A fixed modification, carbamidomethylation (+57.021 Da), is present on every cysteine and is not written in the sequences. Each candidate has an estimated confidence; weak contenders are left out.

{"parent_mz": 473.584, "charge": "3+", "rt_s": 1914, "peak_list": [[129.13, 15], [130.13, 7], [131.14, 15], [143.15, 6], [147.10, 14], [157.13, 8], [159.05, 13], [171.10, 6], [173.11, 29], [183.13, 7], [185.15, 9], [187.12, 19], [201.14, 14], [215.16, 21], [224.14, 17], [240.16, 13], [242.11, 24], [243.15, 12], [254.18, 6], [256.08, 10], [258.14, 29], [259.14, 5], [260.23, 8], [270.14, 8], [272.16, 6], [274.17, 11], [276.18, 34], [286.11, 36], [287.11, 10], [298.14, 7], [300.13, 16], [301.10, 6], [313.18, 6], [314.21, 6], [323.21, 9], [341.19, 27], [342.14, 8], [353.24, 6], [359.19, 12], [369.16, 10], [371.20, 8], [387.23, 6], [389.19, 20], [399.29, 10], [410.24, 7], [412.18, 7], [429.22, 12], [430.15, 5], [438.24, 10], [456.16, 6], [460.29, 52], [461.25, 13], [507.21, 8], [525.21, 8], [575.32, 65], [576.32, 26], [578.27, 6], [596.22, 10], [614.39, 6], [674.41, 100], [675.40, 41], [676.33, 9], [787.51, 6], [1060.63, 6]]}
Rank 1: ASTVADSIVDALEK, probability 99%
Calculated mass: 1417.7300 Da | Explained intensity: 55% | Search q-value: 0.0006 | Protein: Small ribosomal subunit protein uS3c (rps3, Q08365) | Species: Chlamydomonas reinhardtii | Order taken from the database: A1-S2, A5-D6
Peak annotations: 674.41 y6; 575.32 y5; 460.29 y4; 675.40 y6 iso1; 276.18 y2; 258.14 y2-H2O; 341.19 b4-H2O; 576.32 y5 iso1; 242.11 b3-H2O; 389.19 y3; 129.13 y1-H2O; 147.10 y1; 159.05 b2; 461.25 y4 iso1; 359.19 b4; 438.24 y8(2+); 371.20 y3-H2O; 260.23 b3; 412.18 b5-H2O; 1060.63 y10; 787.51 y7

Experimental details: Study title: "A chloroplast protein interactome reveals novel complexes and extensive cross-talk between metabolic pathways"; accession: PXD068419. Sample from Chlamydomonas reinhardtii. Experimental condition: material: cells; genotype: expressing Venus-3xFLAG-tagged chloroplast protein; treatment: anti-FLAG affinity purification; medium: TP medium, air bubbling, 150 umol photons m-2 s-1 light; extract: FLAG pull-down eluate, in-gel tryptic digest. Proteolytic enzyme: trypsin. Mass spectrometer used: Orbitrap Fusion Lumos. MS2 resolution: low (0.5 m/z tolerance).